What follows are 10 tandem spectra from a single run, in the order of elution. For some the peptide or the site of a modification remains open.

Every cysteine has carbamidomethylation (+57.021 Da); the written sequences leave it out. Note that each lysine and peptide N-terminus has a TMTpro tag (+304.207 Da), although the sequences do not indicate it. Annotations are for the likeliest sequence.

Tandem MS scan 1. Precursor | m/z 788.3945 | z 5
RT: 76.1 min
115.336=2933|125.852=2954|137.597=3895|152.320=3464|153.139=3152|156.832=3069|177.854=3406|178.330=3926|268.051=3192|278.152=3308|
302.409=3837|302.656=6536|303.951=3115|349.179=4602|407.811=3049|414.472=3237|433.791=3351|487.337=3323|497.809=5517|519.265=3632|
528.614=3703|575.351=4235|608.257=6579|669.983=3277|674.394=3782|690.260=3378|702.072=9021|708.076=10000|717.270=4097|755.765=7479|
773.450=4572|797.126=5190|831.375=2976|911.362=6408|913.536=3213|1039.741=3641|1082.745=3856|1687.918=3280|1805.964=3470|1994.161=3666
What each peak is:
* 349.179 = y3 +SSR
* 608.257 = y6 +SGD
* 911.362 = y9 +DST
* 497.809 = b3++ +QEK
* 575.351 = b7+++
* 674.394 = b10+++ +PAE
* 708.076 = b11+++ +T
* 773.450 = b13+++ +PV
* 797.126 = b14+++ +A
Peptide: QEKPAEKPAETPVATS[Phospho]PTATDSTSGDSSR (prob. 30%) or QEKPAEKPAET[Phospho]PVATSPTATDSTSGDSSR (prob. 30%) or QEKPAEKPAETPVATSPTAT[Phospho]DSTSGDSSR (prob. 15%) or QEKPAEKPAETPVAT[Phospho]SPTATDSTSGDSSR (prob. 5%)
The peaks do not settle the modification site.

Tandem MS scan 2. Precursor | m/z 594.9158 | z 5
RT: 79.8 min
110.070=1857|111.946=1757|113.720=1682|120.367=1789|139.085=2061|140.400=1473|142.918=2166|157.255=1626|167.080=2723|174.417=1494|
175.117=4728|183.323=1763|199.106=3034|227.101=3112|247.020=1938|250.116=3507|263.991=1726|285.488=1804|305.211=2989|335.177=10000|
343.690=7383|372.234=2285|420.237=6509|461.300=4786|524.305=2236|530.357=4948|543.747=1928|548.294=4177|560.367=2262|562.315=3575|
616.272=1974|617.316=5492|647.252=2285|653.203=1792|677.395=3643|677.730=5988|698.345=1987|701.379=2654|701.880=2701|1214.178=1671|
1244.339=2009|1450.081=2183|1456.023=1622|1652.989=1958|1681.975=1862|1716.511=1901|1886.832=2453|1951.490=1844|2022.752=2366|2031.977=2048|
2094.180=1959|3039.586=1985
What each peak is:
* 175.117 = y1 +R
* 524.305 = y6++
* 701.379 = y9++ +PEQ
* 677.395 = y12+++ +PKV
* 420.237 = b1 +D
* 548.294 = b2 +Q
* 617.316 = b3-H3PO4
* 305.211 = cleaved tag
* 677.730 = y12+++ M+1
* 701.880 = y9++ M+1
Peptide: DQS[Phospho]PEPKVPEQPVKEDR (prob. 90%)
Theoretical neutral mass: 2969.5681 Da
Precursor error: -8.6 ppm
Protein's organism: Homo sapiens

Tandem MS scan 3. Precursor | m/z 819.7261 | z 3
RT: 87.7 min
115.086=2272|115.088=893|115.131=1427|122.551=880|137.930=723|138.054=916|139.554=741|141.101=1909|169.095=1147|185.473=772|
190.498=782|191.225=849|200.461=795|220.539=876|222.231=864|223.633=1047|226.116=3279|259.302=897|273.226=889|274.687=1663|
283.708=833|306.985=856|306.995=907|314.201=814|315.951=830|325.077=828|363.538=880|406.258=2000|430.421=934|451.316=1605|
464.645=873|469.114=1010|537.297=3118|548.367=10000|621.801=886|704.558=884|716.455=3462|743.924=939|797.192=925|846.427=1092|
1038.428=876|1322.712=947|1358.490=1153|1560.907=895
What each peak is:
* 451.316 = y1 +K
* 548.367 = y2 +P
* 274.687 = y2++
* 716.455 = y4 +PA
* 406.258 = b1 +T
* 537.297 = b2 +M
* 846.427 = b5-H3PO4
Peptide: TMPET[Phospho]PTGDSDPQPAPK (prob. 75%) or TMPETPTGDS[Phospho]DPQPAPK (prob. 10%)
The peaks do not settle the modification site.
Protein's organism: Homo sapiens

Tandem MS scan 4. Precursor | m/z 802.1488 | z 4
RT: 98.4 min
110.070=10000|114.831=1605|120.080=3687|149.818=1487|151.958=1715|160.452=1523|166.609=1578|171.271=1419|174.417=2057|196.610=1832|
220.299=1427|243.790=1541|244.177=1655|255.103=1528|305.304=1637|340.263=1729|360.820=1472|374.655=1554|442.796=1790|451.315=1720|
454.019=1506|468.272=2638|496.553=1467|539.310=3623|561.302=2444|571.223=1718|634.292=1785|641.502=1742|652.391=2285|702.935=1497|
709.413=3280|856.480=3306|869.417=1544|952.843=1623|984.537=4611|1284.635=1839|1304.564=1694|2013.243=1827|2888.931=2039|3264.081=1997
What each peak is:
* 451.315 = y1 +K
* 634.292 = y10+++
* 468.272 = b1 +Y
* 539.310 = b2 +A
* 652.391 = b3 +L
* 709.413 = b4 +G
* 856.480 = b5 +F
* 984.537 = b6 +Q
* 561.302 = b7++ +H
* 110.070 = immonium H
* 120.080 = immonium F
Peptide: YALGFQHALS[Phospho]PS[Phospho]TSTCKHK (prob. 25%) or YALGFQHALS[Phospho]PSTS[Phospho]TCKHK (prob. 20%) or YALGFQHALS[Phospho]PST[Phospho]STCKHK (prob. 15%) or YALGFQHALS[Phospho]PSTST[Phospho]CKHK (prob. 15%)
The peaks do not settle the modification site.

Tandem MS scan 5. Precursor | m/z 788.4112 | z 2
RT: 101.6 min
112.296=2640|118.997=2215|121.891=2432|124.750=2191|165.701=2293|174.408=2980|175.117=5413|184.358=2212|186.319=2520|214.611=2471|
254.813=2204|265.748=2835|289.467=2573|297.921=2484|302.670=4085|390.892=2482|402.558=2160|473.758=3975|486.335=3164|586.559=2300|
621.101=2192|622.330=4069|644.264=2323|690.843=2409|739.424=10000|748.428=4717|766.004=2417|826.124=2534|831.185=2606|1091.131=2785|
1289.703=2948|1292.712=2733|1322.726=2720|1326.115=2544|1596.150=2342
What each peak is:
* 175.117 = y1 +R
* 486.335 = y4 +LVV
* 622.330 = b3 +TSE
* 739.424 = prec-H3PO4++
Peptide: TSESS[Phospho]TILVVR (prob. 40%) or TSES[Phospho]STILVVR (prob. 25%) or TSESST[Phospho]ILVVR (prob. 15%)
The peaks do not settle the modification site.

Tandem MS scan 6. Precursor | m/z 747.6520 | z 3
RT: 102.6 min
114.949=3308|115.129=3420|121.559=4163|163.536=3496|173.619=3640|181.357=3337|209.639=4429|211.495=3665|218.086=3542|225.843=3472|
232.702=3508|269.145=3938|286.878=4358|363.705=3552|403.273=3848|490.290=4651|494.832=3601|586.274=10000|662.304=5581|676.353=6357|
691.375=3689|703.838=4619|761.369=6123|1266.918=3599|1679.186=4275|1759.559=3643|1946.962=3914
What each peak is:
* 662.304 = y6
* 761.369 = y7 +V
* 490.290 = b2 +GQ
* 676.353 = b4 +GE
Peptide: GQGELS[Phospho]S[Phospho]EDIVESSSPR (prob. 90%)
Theoretical neutral mass: 2239.9572 Da
Precursor error: -10.2 ppm
Protein's organism: Homo sapiens

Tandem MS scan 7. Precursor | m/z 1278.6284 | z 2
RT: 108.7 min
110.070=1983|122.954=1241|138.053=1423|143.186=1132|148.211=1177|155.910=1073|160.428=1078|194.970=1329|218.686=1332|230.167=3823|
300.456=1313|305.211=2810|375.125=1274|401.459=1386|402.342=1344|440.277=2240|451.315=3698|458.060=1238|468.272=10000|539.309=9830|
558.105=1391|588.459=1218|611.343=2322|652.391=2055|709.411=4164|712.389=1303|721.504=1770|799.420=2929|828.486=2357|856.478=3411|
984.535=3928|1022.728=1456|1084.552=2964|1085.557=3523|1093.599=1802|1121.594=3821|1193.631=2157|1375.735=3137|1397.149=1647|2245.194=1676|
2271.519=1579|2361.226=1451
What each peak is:
* 451.315 = y1 +K
* 611.343 = y2 +C
* 712.389 = y3 +T
* 799.420 = y4 +S
* 1084.552 = y7 +PST
* 468.272 = b1 +Y
* 539.309 = b2 +A
* 652.391 = b3 +L
* 709.411 = b4 +G
* 856.478 = b5 +F
* 984.535 = b6 +Q
* 1121.594 = b7 +H
* 440.277 = a1
* 828.486 = a5
* 1093.599 = a7
* 110.070 = immonium H
* 305.211 = cleaved tag
* 1085.557 = y7 M+1
Peptide: YALGFQHALS[Phospho]PSTSTCK (prob. 98%)
Theoretical neutral mass: 2555.2741 Da
Precursor error: -12.4 ppm
Protein's organism: Homo sapiens

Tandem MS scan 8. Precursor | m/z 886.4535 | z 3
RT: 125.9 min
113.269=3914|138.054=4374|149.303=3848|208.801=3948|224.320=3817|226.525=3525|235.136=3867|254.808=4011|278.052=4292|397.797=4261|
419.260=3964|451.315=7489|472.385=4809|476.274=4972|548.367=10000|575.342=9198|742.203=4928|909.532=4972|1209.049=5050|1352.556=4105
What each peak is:
* 451.315 = y1 +K
* 548.367 = y2 +P
* 476.274 = b2 +GN
* 575.342 = b3 +V
Peptide: GNVPVESQTTYTISFT[Phospho]PK (prob. 30%) or GNVPVESQTTYTIS[Phospho]FTPK (prob. 10%) or GNVPVES[Phospho]QTTYTISFTPK (prob. 5%)
The peaks do not settle the modification site.

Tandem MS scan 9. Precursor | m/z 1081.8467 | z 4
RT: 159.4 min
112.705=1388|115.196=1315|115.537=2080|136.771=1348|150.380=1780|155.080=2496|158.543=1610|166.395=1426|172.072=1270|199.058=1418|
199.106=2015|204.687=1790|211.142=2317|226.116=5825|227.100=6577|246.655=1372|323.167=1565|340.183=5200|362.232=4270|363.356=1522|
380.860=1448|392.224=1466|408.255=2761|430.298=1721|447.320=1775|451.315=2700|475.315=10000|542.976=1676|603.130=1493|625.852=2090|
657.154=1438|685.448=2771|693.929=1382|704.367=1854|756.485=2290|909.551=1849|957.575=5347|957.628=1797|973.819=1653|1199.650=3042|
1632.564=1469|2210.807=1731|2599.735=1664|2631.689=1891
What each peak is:
* 451.315 = y1 +K
* 957.575 = y12++
* 362.232 = b1 +G
* 475.315 = b2 +I
* 685.448 = b4 +PL
* 756.485 = b5 +A
* 1199.650 = b10-H3PO4
* 447.320 = a2
* 226.116 = int. PGA
* 323.167 = int. PGAP
* 340.183 = int. PEL
Peptide: GIPLATGDTS[Phospho]PEPELLPGAPLPPPKEVINGNIK (prob. 25%) or GIPLAT[Phospho]GDTSPEPELLPGAPLPPPKEVINGNIK (prob. 20%) or GIPLATGDT[Phospho]SPEPELLPGAPLPPPKEVINGNIK (prob. 10%)
The peaks do not settle the modification site.

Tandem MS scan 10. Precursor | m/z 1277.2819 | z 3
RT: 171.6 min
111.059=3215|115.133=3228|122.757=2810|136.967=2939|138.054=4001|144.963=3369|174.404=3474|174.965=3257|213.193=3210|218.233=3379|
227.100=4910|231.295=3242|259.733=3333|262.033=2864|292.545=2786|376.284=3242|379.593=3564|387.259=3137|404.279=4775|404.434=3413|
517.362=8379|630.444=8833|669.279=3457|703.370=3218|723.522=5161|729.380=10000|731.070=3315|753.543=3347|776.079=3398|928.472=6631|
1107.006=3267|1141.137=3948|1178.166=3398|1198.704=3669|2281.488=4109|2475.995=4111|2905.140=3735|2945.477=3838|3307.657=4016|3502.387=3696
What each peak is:
* 729.380 = y6
* 928.472 = y8 +AQ
* 404.279 = b1 +V
* 517.362 = b2 +L
* 630.444 = b3 +L
* 376.284 = a1
* 669.279 = int. PAQDQE
Peptide: VLLPAQDQEDPEEFY[Phospho]VLSETTLAQPQSLER (prob. 30%) or VLLPAQDQEDPEEFYVLS[Phospho]ETTLAQPQSLER (prob. 10%) or VLLPAQDQEDPEEFYVLSET[Phospho]TLAQPQSLER (prob. 10%) or VLLPAQDQEDPEEFYVLSETT[Phospho]LAQPQSLER (prob. 10%)
The peaks do not settle the modification site.

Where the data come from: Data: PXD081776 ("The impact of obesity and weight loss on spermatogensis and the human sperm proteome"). Organism(s): Homo sapiens. Obese participants were followed before and 3 and 6 months after bariatric surgery, and compared with normal-weight controls. Sperm and seminal fluid proteomes and phosphoproteomes were measured with TMT labelling. Digestion of the proteins employed trypsin. The fragmentation method was HCD, and the measurements were made on Q Exactive.